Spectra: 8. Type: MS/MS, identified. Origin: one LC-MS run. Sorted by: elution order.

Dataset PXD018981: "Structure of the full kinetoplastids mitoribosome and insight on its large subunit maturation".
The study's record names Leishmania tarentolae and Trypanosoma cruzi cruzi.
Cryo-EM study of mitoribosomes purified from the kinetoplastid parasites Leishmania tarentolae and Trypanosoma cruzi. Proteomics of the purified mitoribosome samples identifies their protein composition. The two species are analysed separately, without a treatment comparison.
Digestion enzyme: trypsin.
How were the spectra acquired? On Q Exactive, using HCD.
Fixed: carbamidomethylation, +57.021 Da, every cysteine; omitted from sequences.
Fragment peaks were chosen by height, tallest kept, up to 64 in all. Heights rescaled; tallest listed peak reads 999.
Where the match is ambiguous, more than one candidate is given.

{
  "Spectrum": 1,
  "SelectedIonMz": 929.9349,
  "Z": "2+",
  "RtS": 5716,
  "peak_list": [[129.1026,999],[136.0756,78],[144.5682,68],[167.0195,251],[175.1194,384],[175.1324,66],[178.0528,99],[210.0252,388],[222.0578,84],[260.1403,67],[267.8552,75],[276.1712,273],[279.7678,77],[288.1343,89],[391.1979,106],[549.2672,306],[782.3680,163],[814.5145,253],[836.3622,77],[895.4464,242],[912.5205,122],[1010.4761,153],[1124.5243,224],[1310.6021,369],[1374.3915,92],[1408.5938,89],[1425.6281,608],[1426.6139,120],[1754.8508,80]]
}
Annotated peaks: {"175.1194": "y1", "782.3680": "y6", "895.4464": "y7", "1010.4761": "y8", "1124.5243": "y9", "1310.6021": "y10", "1425.6281": "y11", "549.2672": "b5", "1408.5938": "y11-NH3", "288.1343": "b3-H2O", "276.1712": "FK internal", "391.1979": "FKD internal"}
Proposed sequence: GTFKDWNDLMTCSKR
Match confidence: very high
Formula: C79H123N23O25S2; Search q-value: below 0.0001; Organism: Leishmania tarentolae

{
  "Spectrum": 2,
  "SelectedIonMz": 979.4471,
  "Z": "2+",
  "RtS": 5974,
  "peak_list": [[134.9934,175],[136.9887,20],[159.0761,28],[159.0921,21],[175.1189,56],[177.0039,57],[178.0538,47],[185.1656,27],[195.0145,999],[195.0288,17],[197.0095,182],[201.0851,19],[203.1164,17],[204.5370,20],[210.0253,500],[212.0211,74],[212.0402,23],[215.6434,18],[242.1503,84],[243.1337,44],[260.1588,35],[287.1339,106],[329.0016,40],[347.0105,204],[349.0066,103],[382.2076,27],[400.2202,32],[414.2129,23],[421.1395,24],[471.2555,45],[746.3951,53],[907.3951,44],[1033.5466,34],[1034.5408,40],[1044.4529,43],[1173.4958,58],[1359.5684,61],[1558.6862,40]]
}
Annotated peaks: {"175.1189": "y1", "907.3951": "y7", "1044.4529": "y8", "1173.4958": "y9", "1359.5684": "y10", "1558.6862": "y12", "159.0761": "b2", "287.1339": "b3", "400.2202": "b4", "471.2555": "b5", "414.2129": "y3-H2O", "382.2076": "b4-H2O", "159.0921": "imm W"}
Proposed sequence: SAQLAQWEHEMQSQER
Match confidence: very high
Formula: C81H124N26O29S; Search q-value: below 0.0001; Organism: Leishmania tarentolae

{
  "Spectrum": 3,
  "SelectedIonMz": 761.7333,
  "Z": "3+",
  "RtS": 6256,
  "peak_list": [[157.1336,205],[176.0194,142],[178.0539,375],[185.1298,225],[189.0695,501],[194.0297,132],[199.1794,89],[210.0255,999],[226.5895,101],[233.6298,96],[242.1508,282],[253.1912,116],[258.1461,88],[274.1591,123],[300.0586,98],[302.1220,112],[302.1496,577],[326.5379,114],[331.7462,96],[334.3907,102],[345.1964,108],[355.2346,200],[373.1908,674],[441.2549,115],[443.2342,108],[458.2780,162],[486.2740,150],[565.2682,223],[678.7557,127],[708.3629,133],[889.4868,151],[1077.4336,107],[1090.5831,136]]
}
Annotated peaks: {"565.2682": "y5", "889.4868": "y8", "189.0695": "b2", "302.1496": "b3", "373.1908": "b4", "486.2740": "b5", "258.1461": "y2-H2O", "274.1591": "a3", "345.1964": "a4", "458.2780": "a5", "242.1508": "GIA internal", "355.2346": "GIAI internal"}
Proposed sequence: MGIAIIGIDTAHNSPVKGMTEK
Match confidence: high
Formula: C98H167N27O31S2; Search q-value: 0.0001; Organism: Leishmania tarentolae

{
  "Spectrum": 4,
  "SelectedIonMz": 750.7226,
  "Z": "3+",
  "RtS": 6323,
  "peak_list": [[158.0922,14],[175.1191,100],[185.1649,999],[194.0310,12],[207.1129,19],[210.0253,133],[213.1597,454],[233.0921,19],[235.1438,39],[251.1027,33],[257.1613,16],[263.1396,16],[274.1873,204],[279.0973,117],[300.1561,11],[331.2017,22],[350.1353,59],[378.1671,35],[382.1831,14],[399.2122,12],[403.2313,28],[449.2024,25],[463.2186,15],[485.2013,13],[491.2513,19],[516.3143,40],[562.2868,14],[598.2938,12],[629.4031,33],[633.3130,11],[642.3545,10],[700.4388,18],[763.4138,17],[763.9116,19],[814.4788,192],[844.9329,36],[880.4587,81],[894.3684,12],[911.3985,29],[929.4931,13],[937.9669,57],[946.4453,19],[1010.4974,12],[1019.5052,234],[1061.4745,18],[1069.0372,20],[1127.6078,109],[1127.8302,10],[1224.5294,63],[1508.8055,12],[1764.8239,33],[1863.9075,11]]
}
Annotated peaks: {"175.1191": "y1", "274.1873": "y2", "403.2313": "y3", "516.3143": "y4", "629.4031": "y5", "700.4388": "y6", "814.4788": "y7", "1127.6078": "y10", "642.3545": "y11++", "763.4138": "y13++", "844.9329": "y14++", "880.4587": "y15++", "937.9669": "y16++", "1019.5052": "y17++", "1069.0372": "y18++", "213.1597": "b2", "491.2513": "b4", "562.2868": "b5", "158.0922": "y1-NH3", "257.1613": "y2-NH3", "1010.4974": "y17-H2O++", "185.1649": "a2", "235.1438": "VY-CO internal", "251.1027": "YD-CO internal", "263.1396": "VY internal", "279.0973": "YD internal", "350.1353": "YDA internal", "378.1671": "VYD internal", "399.2122": "NQR internal", "449.2024": "VYDA internal", "763.9116": "y13++ iso1"}
Proposed sequence: IVYDAYNQRPTDNALLEVR
Match confidence: very high
Formula: C99H156N28O32; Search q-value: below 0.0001; Organism: Leishmania tarentolae

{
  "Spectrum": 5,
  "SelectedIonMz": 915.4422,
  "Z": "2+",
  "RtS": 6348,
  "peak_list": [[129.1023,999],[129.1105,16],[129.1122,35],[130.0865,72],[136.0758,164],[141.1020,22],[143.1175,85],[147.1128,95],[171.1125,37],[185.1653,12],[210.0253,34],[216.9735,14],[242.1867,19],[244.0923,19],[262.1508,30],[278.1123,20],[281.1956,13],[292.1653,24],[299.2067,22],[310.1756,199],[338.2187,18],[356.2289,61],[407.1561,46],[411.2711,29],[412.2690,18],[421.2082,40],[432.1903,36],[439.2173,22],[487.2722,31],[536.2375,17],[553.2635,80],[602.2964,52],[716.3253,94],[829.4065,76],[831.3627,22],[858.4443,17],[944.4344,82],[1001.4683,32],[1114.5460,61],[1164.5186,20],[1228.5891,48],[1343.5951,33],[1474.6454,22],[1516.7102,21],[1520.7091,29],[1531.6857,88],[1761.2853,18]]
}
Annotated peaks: {"147.1128": "y1", "310.1756": "y2", "439.2173": "y3", "553.2635": "y4", "716.3253": "y5", "829.4065": "y6", "944.4344": "y7", "1228.5891": "y10", "1343.5951": "y11", "1474.6454": "y12", "1531.6857": "y13", "171.1125": "b2", "299.2067": "b3", "356.2289": "b4", "487.2722": "b5", "602.2964": "b6", "1001.4683": "b10", "1114.5460": "b11", "1520.7091": "b14", "129.1023": "y1-H2O", "130.0865": "y1-NH3", "292.1653": "y2-H2O", "421.2082": "y3-H2O", "536.2375": "y4-NH3", "281.1956": "b3-H2O", "338.2187": "b4-H2O", "143.1175": "a2", "242.1867": "LK internal", "244.0923": "NE internal", "278.1123": "YN internal", "407.1561": "YNE internal", "432.1903": "KGMD internal", "136.0758": "imm Y"}
Proposed sequence: GLKGMDNGIDLYNEYK
Match confidence: very high
Formula: C80H124N20O27S; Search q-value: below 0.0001; Organism: Leishmania tarentolae

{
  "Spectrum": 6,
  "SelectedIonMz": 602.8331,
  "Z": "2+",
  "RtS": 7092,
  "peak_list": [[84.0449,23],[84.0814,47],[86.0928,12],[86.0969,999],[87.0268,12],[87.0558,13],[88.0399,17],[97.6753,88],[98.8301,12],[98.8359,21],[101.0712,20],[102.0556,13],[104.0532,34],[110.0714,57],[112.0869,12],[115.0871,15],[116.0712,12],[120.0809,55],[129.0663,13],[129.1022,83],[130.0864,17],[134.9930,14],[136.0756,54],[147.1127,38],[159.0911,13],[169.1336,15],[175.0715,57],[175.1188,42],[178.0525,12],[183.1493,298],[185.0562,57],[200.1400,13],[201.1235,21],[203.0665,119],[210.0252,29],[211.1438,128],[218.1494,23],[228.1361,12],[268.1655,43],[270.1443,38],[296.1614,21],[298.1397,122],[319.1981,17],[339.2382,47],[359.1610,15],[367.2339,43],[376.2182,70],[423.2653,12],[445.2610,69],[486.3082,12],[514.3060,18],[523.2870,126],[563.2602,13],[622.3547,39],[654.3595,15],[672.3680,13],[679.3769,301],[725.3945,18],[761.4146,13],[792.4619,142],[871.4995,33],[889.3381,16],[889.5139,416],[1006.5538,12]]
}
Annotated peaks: {"147.1127": "y1", "218.1494": "y2", "319.1981": "y3", "376.2182": "y4", "523.2870": "y5", "622.3547": "y6", "679.3769": "y7", "792.4619": "y8", "889.5139": "y9", "445.2610": "y9++", "203.0665": "b2", "129.1022": "y1-H2O", "130.0864": "y1-NH3", "200.1400": "y2-H2O", "201.1235": "y2-NH3", "871.4995": "y9-H2O", "185.0562": "b2-H2O", "298.1397": "b3-H2O", "88.0399": "a1", "175.0715": "a2", "183.1493": "LP-CO internal", "211.1438": "LP internal", "268.1655": "PLG internal", "367.2339": "PLGV internal", "514.3060": "PLGVF internal", "84.0814": "imm K-NH3", "86.0969": "imm L/I", "120.0809": "imm F"}
Proposed sequence: DSLPLGVFGTAK
Match confidence: very high
Formula: C55H89N13O17; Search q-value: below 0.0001; Organism: Leishmania tarentolae

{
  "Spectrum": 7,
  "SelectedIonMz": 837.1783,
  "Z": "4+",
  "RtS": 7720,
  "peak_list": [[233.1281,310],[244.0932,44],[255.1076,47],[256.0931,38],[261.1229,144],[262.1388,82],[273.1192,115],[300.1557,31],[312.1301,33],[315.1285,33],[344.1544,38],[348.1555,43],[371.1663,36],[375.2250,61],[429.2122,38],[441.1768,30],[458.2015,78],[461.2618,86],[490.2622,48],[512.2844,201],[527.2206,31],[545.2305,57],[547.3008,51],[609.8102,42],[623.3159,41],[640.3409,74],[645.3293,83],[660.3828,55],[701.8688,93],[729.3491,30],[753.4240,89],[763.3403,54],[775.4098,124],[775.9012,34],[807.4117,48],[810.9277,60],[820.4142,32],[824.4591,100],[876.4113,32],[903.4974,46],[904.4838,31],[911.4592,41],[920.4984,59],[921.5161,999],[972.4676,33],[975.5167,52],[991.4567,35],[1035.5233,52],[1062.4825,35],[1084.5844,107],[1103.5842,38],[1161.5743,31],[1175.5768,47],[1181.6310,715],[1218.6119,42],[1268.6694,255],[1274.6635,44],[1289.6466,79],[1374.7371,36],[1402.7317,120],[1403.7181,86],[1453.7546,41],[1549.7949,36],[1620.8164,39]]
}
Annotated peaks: {"262.1388": "y2", "375.2250": "y3", "512.2844": "y4", "640.3409": "y5", "753.4240": "y6", "824.4591": "y7", "921.5161": "y8", "461.2618": "y8++", "1084.5844": "y9", "1181.6310": "y10", "1268.6694": "y11", "1453.7546": "y13", "490.2622": "b4", "775.4098": "b6", "975.5167": "b8", "1103.5842": "b9", "1218.6119": "b10", "609.8102": "b10++", "1289.6466": "b11", "645.3293": "b11++", "1402.7317": "b12", "701.8688": "b12++", "1549.7949": "b13", "1620.8164": "b14", "810.9277": "b14++", "911.4592": "b17++", "623.3159": "y5-NH3", "903.4974": "y8-H2O", "904.4838": "y8-NH3", "1374.7371": "a12", "233.1281": "PY-CO internal", "244.0932": "QD internal", "255.1076": "GQS-H2O internal", "261.1229": "PY internal", "273.1192": "GQS internal", "300.1557": "DAL internal", "315.1285": "QDA internal", "344.1544": "AGQS internal", "348.1555": "SPY internal", "429.2122": "PYPA internal", "547.3008": "PALQH internal", "660.3828": "PALQHI internal"}
Proposed sequence: KVFDRESIQDALFASGGAGQSPYPALQHIDK
Match confidence: very high
Formula: C149H229N41O47; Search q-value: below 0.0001; Organism: Leishmania tarentolae

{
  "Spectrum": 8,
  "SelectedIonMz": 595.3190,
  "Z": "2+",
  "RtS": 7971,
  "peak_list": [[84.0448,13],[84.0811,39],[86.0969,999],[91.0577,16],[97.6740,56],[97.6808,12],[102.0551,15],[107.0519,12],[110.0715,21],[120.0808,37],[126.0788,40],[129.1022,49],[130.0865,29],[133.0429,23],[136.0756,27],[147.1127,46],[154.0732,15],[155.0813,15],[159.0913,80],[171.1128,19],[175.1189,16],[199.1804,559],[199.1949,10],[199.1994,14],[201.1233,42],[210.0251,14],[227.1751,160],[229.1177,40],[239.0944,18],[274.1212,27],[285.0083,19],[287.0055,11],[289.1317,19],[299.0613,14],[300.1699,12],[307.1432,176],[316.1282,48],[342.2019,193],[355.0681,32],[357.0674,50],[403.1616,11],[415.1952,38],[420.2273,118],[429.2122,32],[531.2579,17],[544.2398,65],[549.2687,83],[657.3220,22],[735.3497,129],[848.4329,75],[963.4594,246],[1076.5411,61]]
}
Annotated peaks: {"147.1127": "y1", "307.1432": "y2", "420.2273": "y3", "549.2687": "y4", "735.3497": "y5", "848.4329": "y6", "963.4594": "y7", "1076.5411": "y8", "227.1751": "b2", "342.2019": "b3", "129.1022": "y1-H2O", "130.0865": "y1-NH3", "289.1317": "y2-H2O", "531.2579": "y4-H2O", "199.1804": "a2", "201.1233": "LD-CO internal", "229.1177": "LD internal", "274.1212": "LC internal", "300.1699": "LW internal", "316.1282": "WE internal", "403.1616": "ELC internal", "415.1952": "DLW internal", "429.2122": "LWE internal", "544.2398": "DLWE internal", "84.0448": "imm E-H2O", "84.0811": "imm K-NH3", "86.0969": "imm L/I", "102.0551": "imm E", "133.0429": "imm C(cam)", "159.0913": "imm W"}
Proposed sequence: LLDLWELCK
Match confidence: very high
Formula: C55H88N12O15S; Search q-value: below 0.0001; Organism: Leishmania tarentolae